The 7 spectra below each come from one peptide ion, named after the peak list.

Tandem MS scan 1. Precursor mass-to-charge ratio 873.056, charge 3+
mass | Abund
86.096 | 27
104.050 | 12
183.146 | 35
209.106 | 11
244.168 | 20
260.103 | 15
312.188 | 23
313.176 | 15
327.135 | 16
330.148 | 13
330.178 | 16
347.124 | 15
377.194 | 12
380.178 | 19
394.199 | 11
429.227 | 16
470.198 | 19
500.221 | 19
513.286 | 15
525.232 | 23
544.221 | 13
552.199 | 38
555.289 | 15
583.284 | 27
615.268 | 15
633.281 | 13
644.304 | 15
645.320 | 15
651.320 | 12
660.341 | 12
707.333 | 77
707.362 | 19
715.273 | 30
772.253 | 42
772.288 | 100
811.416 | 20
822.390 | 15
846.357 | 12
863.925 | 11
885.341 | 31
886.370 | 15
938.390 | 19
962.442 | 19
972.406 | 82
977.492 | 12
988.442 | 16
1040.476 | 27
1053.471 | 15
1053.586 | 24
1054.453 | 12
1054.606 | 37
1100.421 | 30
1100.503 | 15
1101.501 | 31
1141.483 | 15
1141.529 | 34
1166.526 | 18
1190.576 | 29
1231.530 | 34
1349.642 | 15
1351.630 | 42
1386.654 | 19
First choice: LSEVFEQEIDPVMQSLGYC(cam)C(cam)GR (very likely, 90%)
Formula: C111H173N29O38S3
Monoisotopic mass: 2616.1658 Da
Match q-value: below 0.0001
Organism: Homo sapiens
Assigned peaks:
- y6, 772.288
- y8, 972.406
- y4, 552.199
- y5, 715.273
- b10, 1190.576
- imm. L/I, 86.096
- b8, 962.442
- b12, 1386.654
- b4, 429.227
- imm. M, 104.050

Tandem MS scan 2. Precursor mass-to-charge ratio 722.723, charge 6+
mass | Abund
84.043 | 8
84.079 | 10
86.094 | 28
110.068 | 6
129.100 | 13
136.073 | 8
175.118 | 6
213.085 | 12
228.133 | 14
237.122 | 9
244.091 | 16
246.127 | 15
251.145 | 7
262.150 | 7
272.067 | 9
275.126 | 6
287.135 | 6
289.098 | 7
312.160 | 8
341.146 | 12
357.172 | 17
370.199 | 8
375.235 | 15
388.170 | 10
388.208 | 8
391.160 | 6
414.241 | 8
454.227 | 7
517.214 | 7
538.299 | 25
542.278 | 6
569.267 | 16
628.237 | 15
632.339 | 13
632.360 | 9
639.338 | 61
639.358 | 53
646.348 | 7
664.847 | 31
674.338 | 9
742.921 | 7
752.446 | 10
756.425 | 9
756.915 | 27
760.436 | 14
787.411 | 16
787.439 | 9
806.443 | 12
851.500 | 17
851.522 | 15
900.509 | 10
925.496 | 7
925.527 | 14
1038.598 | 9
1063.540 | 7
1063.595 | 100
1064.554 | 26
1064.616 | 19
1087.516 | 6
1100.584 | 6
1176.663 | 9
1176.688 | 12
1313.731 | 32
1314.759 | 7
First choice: KLGDFAKPENIDLAVQC(cam)LNELITNALHHIPDVITYLSR (very likely, 90%)
Formula: C194H312N52O58S
Monoisotopic mass: 4330.2784 Da
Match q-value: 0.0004
Organism: Homo sapiens
Assigned peaks:
- y9, 1063.595
- y5, 639.338
- y11, 1313.731
- b12++, 664.847
- imm. L/I, 86.094
- b14++, 756.915
- y4, 538.299
- y7, 851.500
- int EN, 244.091
- y3, 375.235
- b7, 760.436
- int NI, 228.133
- b6, 632.339
- b15++, 806.443
- int PEN, 341.146
- y18++, 1038.598
- y10, 1176.663
- int LHH, 388.208
- imm. Y, 136.073
- b4, 414.241
- y16++, 925.496
- y2, 262.150
- int PENI, 454.227
- int QC(cam), 289.098
- imm. H, 110.068
- b10, 1100.584
- b10-NH3++, 542.278
- int TNA, 287.135
- int HH, 275.126
- y1, 175.118
- int GDFA, 391.160

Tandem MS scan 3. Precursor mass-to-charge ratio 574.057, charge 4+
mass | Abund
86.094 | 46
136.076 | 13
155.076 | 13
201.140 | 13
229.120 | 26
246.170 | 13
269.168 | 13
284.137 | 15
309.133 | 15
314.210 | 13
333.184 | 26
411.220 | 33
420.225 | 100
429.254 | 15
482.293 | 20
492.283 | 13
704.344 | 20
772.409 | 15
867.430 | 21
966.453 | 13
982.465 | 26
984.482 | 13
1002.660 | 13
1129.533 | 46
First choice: IDIVTLLEGPIFDYGNISGTR (very likely, 90%)
Formula: C104H165N25O33
Monoisotopic mass: 2292.2002 Da
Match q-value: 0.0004
Organism: Homo sapiens
Assigned peaks:
- y4, 420.225
- y10, 1129.533
- b2, 229.120
- y9, 982.465
- y3, 333.184
- y8, 867.430
- imm. Y, 136.076
- a3, 314.210

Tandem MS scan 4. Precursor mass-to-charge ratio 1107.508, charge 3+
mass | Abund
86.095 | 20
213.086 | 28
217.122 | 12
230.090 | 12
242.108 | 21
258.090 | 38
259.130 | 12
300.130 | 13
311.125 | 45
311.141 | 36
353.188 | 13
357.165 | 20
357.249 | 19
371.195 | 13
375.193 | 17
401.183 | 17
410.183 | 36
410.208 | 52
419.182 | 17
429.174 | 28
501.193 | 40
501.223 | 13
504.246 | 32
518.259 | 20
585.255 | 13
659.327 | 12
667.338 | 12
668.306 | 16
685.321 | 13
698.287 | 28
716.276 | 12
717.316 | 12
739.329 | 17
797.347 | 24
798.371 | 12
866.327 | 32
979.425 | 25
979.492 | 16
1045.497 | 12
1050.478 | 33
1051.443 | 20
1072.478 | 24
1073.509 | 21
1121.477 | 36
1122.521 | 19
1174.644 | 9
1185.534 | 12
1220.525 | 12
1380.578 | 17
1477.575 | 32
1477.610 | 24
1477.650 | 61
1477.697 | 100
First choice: (ac)-AQC(cam)VQSVQELIPDSFVPC(cam)VAALC(cam)SDEAER (very likely, 90%)
Formula: C139H222N38O50S3
Monoisotopic mass: 3319.5159 Da
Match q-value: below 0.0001
Organism: Homo sapiens
Assigned peaks:
- y13, 1477.650
- y10, 1121.477
- y7, 866.327
- y4, 504.246
- b6-H2O, 698.287
- y8, 979.425
- b7-H2O, 797.347
- b9, 1072.478
- imm. L/I, 86.095
- y12, 1380.578
- y3, 375.193
- y13++, 739.329
- int QEL, 371.195
- b10, 1185.534

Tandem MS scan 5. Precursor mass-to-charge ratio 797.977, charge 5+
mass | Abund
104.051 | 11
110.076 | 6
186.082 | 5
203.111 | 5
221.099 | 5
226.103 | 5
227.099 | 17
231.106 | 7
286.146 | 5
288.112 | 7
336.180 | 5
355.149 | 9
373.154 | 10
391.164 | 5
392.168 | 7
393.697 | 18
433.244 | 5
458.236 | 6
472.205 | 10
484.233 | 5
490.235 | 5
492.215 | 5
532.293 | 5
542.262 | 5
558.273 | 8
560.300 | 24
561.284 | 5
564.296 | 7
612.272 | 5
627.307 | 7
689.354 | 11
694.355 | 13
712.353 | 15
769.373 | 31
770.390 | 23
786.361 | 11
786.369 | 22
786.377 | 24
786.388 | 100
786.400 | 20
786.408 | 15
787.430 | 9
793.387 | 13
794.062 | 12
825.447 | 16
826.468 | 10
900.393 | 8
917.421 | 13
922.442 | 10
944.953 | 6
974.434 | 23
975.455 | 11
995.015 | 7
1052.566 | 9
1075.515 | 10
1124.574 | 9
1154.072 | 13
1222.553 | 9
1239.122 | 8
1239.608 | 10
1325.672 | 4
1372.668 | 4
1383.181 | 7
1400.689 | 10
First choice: ERPEISLPSDFEHTIHVGFDAVTGEFTGMPEQWAR (very likely, 90%)
Formula: C178H261N47O56S
Monoisotopic mass: 3984.8741 Da
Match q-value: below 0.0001
Organism: Homo sapiens
Assigned peaks:
- y6, 786.388
- b13++, 769.373
- y4, 560.300
- y8, 974.434
- y6++, 393.697
- b7, 825.447
- b6, 712.353
- b21+++, 793.387
- b20++, 1154.072
- b6-H2O, 694.355
- y7, 917.421
- imm. M, 104.051
- y9, 1075.515
- b12, 1400.689
- b10, 1124.574
- y10, 1222.553
- b22++, 1239.122
- y7-NH3, 900.393
- b11-H2O++, 627.307
- b16++, 944.953
- b2, 286.146
- int GFDA, 391.164
- a12, 1372.668

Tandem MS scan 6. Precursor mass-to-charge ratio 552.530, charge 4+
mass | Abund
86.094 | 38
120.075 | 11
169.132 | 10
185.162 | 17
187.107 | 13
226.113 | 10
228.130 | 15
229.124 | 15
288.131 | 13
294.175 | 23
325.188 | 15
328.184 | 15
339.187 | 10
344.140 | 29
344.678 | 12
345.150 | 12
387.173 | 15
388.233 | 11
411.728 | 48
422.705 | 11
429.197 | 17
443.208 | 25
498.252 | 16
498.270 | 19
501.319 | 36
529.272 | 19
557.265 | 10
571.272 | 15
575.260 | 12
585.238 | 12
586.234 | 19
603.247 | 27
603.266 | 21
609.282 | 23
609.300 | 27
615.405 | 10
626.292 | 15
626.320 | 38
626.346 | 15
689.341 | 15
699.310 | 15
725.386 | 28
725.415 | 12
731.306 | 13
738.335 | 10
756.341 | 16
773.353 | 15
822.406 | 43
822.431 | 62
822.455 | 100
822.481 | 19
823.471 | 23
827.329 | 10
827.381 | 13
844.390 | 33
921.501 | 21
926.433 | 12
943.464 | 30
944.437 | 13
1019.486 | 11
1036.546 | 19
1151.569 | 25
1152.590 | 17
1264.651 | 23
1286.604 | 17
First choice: LSC(cam)QNLGAVLDDVPVQGFFK (near certain, 99%)
Formula: C99H155N25O30S
Monoisotopic mass: 2206.1092 Da
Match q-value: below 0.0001
Organism: Homo sapiens
Assigned peaks:
- y7, 822.455
- y7++, 411.728
- imm. L/I, 86.094
- y5, 626.320
- b8, 844.390
- b9, 943.464
- y6, 725.386
- y5-NH3, 609.300
- b5, 603.247
- int VLDD, 443.208
- y10, 1151.569
- y11, 1264.651
- y8, 921.501
- int PVQGF, 529.272
- y4, 498.270
- y9, 1036.546
- b5-NH3, 586.234
- b12, 1286.604
- b7-NH3, 756.341
- b7, 773.353
- int VLD, 328.184
- b6-NH3, 699.310
- int PVQ, 325.188
- b8-NH3, 827.381
- a5, 575.260
- b9-NH3, 926.433
- b5-H2O, 585.238

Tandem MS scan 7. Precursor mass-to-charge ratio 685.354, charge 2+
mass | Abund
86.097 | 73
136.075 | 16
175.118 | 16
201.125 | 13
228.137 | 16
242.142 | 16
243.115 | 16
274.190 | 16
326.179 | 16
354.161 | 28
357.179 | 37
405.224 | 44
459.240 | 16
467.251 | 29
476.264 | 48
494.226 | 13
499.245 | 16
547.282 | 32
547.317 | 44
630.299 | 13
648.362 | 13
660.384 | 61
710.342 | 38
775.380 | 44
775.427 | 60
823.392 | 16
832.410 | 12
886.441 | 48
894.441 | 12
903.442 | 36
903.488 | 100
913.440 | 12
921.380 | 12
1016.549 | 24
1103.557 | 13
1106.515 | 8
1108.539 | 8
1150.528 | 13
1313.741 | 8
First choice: (pyro)-QEIIQDLAAMVR (near certain, 99%)
Formula: C59H100N16O19S
Monoisotopic mass: 1368.7071 Da
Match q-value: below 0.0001
Organism: Homo sapiens
Assigned peaks:
- y8, 903.488
- imm. L/I, 86.097
- y6, 660.384
- y7, 775.427
- y8-NH3, 886.441
- y4, 476.264
- y3, 405.224
- b6, 710.342
- int IQD, 357.179
- b4, 467.251
- b3, 354.161
- y9, 1016.549
- y2, 274.190
- y4-NH3, 459.240
- y1, 175.118
- b8, 894.441

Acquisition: The origin of the sample is Homo sapiens. Tryptic peptides from 4 µg cell lysate, injected onto 2 m monolithic silica C18 capillary column (100 µm i.d.), 8 h gradient at 500 nL/min, TripleTOF 5600. The digest was prepared with trypsin. The experiment used TripleTOF 5600 as its mass spectrometer.